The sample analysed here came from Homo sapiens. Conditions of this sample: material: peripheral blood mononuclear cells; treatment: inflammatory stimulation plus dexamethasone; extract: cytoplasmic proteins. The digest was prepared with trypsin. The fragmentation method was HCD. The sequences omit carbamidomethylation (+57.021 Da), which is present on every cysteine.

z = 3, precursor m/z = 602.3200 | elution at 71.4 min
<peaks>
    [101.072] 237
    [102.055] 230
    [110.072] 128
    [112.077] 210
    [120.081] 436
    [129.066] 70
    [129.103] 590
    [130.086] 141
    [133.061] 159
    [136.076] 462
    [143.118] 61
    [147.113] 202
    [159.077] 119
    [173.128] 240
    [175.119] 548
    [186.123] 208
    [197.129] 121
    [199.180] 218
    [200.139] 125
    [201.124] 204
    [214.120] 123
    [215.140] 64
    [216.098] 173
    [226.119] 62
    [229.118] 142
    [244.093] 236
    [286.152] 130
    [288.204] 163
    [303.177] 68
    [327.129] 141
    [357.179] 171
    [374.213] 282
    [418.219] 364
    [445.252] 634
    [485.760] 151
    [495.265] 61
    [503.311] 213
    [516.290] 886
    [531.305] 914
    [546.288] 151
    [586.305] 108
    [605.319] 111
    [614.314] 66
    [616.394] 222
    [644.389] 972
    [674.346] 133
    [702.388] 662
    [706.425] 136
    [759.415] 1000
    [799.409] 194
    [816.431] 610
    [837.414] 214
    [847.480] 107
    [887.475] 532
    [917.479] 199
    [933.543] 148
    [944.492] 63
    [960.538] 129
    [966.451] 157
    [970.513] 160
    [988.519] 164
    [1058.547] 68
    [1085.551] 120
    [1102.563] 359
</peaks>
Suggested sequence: RNFILDQTNVSAAAQR selected as M+1
How sure: 90%
Runners-up: none close
Mods: none | Share of listed intensity explained: 69% | From protein: Heterogeneous nuclear ribonucleoprotein U (HNRNPU, Q00839) | Protein positions: 575-590 | Protein's organism: Homo sapiens | Neutral mass: 1803.938 Da (M+1 peak) | Stretches of unproven order: R1-F3, V10-S11
Ions assigned: 101.072 [imm(Q)]; 120.081 [imm(F)]; 159.077 [SA internal]; 175.119 [y1+]; 186.123 [NV-CO internal]; 201.124 [LD-CO internal]; 214.120 [NV internal]; 216.098 [TN internal]; 229.118 [LD internal]; 244.093 [DQ internal]; 286.152 [y2-NH3+]; 303.177 [y2+]; 357.179 [LDQ internal]; 374.213 [y3+]; 418.219 [b3+]; 445.252 [y4+]; 485.760 [b8-H2O++]; 503.311 [a4+]; 516.290 [y5+]; 531.305 [b4+]; 616.394 [a5+]; 644.389 [b5+]; 702.388 [y7+]; 759.415 [b6+]; 799.409 [y8-NH3+]; 816.431 [y8+]; 887.475 [b7+]; 917.479 [y9+]; 970.513 [b8-H2O+]; 988.519 [b8+]; 1102.563 [b9+]